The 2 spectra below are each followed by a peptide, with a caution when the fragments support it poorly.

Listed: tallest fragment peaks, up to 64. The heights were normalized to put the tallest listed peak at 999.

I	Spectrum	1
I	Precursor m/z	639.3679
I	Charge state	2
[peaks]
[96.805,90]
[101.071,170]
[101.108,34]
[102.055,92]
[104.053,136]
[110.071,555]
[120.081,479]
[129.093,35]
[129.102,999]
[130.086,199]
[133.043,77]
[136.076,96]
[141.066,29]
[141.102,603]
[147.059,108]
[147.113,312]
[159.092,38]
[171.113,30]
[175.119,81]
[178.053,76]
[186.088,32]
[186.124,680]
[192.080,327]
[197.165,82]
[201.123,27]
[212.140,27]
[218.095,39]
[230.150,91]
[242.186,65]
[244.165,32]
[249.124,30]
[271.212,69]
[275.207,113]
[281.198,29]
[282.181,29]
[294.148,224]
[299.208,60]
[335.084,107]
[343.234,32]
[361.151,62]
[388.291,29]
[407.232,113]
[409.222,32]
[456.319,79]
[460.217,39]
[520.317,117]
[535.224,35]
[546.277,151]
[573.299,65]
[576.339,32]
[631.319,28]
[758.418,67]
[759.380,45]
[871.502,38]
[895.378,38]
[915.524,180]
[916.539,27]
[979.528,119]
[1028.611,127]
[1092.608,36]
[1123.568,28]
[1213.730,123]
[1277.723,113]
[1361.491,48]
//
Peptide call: K(+57.02)LSSWVLLM(+15.99)K
Confidence in the match: 0.50
Runners-up: (+57.02)-KLSSWVLLM(+15.99)K (confidence 0.40)
Protein: Alpha-1-antitrypsin (SERPINA1, P01009)
Protein positions: 258-267
Explained peaks for the leading candidate: imm(K) 101.108 | imm(M) 104.053 | y1-H2O 129.102 | y1-NH3 130.086 | y1 147.113 | imm(W) 159.092 | y2-CH4SO 230.150 | a2 271.212 | b2-H2O 281.198 | b2-NH3 282.181 | y2 294.148 | b2 299.208 | y3-CH4SO 343.234 | y3 407.232 | y4-CH4SO 456.319 | y4 520.317 | b6 758.418 | b7 871.502 | y8-CH4SO 915.524 | y8 979.528 | y9-CH4SO 1028.611 | y9 1092.608 | p 1277.723

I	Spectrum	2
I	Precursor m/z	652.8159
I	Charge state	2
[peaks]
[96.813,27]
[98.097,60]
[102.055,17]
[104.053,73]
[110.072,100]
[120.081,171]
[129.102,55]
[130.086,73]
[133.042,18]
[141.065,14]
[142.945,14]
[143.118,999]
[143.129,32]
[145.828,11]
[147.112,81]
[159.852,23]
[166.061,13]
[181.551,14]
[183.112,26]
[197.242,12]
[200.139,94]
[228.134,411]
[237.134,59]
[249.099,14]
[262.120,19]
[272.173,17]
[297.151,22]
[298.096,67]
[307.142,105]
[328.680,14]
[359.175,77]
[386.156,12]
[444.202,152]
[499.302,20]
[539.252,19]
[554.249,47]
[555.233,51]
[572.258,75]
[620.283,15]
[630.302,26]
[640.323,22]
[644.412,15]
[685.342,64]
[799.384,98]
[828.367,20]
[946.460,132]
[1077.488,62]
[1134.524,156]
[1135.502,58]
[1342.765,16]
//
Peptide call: (+57.02)-LGMFNIQHC(+57.02)K
Confidence in the match: 0.85
Calculated mass: 1303.6165 Da
Backbone bonds with an ion: 9 of 9
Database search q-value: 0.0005
Protein: Alpha-1-antitrypsin (SERPINA1, P01009)
Protein positions: 248-257
Explained peaks: imm(M) 104.053 | imm(H) 110.072 | imm(F) 120.081 | y1-H2O 129.102 | y1-NH3 130.086 | imm(C(cam)) 133.042 | a1 143.118 | y1 147.112 | a2 200.139 | b2 228.134 | FN internal 262.120 | HC(+57.02) internal 298.096 | y2 307.142 | b3 359.175 | y3 444.202 | y8++ 539.252 | y4-H2O 554.249 | y4-NH3 555.233 | y4 572.258 | b5 620.283 | y5 685.342 | y6 799.384 | y7 946.460 | y8 1077.488 | y9 1134.524

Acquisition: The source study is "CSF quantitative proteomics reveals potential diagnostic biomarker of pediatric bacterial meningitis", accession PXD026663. The sample derives from Homo sapiens. CSF 50 ul, RapigestSF denaturation, DTT reduction, IAM alkylation, overnight trypsin digestion, desalting; nanoLC (EASY-nLC 1000) Q Exactive Plus, 120 min gradient, DDA HCD. Proteolysis: trypsin. Fragment peaks have been charge-reduced to 1+ wherever their charge could be determined.